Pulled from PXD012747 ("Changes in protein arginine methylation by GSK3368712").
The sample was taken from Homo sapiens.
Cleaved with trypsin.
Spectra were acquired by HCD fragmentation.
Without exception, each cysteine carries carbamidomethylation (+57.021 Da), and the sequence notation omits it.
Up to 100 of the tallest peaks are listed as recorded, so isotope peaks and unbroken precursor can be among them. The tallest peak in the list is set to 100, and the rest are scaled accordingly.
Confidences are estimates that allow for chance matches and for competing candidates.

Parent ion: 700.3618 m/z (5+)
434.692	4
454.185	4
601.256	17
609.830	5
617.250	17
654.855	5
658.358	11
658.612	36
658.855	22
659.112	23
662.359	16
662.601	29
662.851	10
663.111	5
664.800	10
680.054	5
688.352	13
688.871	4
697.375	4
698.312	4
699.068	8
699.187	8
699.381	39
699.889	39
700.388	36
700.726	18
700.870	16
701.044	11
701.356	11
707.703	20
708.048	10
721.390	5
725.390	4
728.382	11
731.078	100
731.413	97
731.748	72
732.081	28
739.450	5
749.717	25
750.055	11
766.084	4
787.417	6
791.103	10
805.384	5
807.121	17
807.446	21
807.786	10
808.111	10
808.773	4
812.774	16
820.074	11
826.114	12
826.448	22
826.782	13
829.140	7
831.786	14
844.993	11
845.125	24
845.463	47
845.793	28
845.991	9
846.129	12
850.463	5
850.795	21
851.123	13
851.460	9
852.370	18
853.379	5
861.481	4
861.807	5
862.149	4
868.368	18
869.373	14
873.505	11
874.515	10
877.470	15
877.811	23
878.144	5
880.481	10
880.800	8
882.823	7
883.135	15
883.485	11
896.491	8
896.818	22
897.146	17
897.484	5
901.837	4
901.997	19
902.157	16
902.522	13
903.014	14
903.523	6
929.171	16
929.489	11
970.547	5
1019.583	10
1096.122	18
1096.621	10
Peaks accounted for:
- y14 2+, 739.45
- y17 2+, 844.99
- y18 2+, 873.51
- y20 2+, 970.55
- y23 2+, 1096.12
- y23 3+, 731.08
- y25 3+, 807.12
- y26 3+, 826.11
- y27 3+, 845.13
- y28 3+, 877.47
- y29 3+, 896.49
- b4, 454.19
- b5, 601.26
- b6, 698.31
- b8, 868.37
- b8 2+, 434.69
- y23 3+ isotope, 731.41
- y23 3+ 2nd isotope, 731.75
- y23 3+ 3rd isotope, 732.08
- y26 3+ isotope, 826.45
- y26 3+ 2nd isotope, 826.78
- y27 3+ isotope, 845.46
- y27 3+ 2nd isotope, 845.79
- y27 3+ 3rd isotope, 846.13
- b8 isotope, 869.37
- y28 3+ isotope, 877.81
- y28 3+ 2nd isotope, 878.14
- y23 2+ isotope, 1096.62
Leading candidate: GMQHFPP(+15.99)GPGGPMPGPHGGPGGPVGPR(+28.03)LLGPPPPPR
Confidence in the match: less likely
Not ruled out: GMQHFPPGPGGPM(+15.99)PGPHGGPGGPVGPR(+28.03)LLGPPPPPR [less likely]; GM(+15.99)QHFPPGPGGPMPGPHGGPGGPVGPR(+28.03)LLGPPPPPR [less likely]
The doubt is over which residue is modified.